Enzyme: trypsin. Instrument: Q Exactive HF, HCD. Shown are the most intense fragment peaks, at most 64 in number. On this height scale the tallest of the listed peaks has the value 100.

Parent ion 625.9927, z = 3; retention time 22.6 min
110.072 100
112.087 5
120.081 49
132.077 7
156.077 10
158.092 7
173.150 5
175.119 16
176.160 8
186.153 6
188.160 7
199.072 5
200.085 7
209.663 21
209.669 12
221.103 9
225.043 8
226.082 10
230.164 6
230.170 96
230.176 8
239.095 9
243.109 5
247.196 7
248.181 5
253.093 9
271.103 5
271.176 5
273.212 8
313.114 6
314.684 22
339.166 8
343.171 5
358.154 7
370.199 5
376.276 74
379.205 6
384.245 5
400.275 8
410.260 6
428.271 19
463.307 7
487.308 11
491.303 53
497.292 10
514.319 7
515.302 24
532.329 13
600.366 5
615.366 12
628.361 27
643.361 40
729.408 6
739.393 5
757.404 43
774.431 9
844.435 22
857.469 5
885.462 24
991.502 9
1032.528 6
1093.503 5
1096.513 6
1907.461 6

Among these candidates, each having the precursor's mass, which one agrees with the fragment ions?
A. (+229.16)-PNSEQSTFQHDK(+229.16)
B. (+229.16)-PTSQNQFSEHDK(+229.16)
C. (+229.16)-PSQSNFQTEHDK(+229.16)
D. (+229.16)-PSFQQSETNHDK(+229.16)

The answer is B. Matched fragment ions of the b and y series: 4 for A, 13 for B, 6 for C and 4 for D.

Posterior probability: 99%
Peak identities: Imm-H at 110.072 | tag ion at 230.170 | y(1) at 376.276 | y(2) at 491.303 | Imm-F at 120.081 | b(5) at 757.404 | b(4) at 643.361 | y(3) at 628.361 | b(3) at 515.302 | b(6) at 885.462 | y(3)^2+ at 314.684 | y(5) at 844.435 | b(2) at 428.271 | a(4) at 615.366 | a(3) at 487.308 | b(3)-H2O at 497.292 | y(6) at 991.502 | internal HD at 253.093 | a(2) at 400.275 | y(4)^2+ at 379.205 | b(7) at 1032.528 | b(2)-H2O at 410.260 | a(5) at 729.408 | y(4)-H2O^2+ at 370.199 | a(6) at 857.469 | internal QN at 243.109 | b(5)-H2O at 739.393